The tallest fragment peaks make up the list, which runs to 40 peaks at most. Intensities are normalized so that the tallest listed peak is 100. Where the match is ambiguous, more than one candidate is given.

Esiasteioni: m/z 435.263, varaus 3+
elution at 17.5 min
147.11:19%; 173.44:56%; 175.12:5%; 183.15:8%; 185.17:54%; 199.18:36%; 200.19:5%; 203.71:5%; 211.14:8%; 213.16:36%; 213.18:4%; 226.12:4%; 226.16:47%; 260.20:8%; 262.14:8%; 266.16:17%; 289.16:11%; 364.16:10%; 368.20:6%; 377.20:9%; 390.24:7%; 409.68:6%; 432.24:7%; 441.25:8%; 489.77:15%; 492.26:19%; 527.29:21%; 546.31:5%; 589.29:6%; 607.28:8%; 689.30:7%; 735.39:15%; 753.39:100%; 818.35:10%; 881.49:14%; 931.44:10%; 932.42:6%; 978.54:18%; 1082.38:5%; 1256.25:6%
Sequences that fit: {"VLLPKPEHKN(+0.98)K": "99%"}
Elemental formula: C60H102N16O16 | Calculated mass: 1302.7660 Da | Cleavages seen: 8 of 10 | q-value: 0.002 | Protein's organism: Clostridioides difficile | Precursor neutral mass: 1302.767 Da | Stretches of unproven order: V1-L2, P6-E7
Peak identities: 147.11: y1+, 183.15: int LP-CO, 185.17: a2+, 211.14: int LP, 213.16: b2+, 226.16: int PK, 262.14: y2+, 266.16: int HK, 364.16: int PEH, 368.20: y6-H2O++, 377.20: y6++, 390.24: y3+, 432.24: y7-H2O++, 441.25: y7++, 489.77: y8++, 492.26: int KPEH, 527.29: y4+, 546.31: y9++, 735.39: y6-H2O+, 753.39: y6+, 881.49: y7+, 978.54: y8+

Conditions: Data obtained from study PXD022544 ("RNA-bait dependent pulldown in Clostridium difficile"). This sample is of Clostridioides difficile 630 origin. Recorded for this sample: strain: 630; material: cell lysate; extract: RNA-bait pull-down eluate (streptavidin beads). Cleavage enzyme: trypsin. Measured on Orbitrap Fusion (HCD).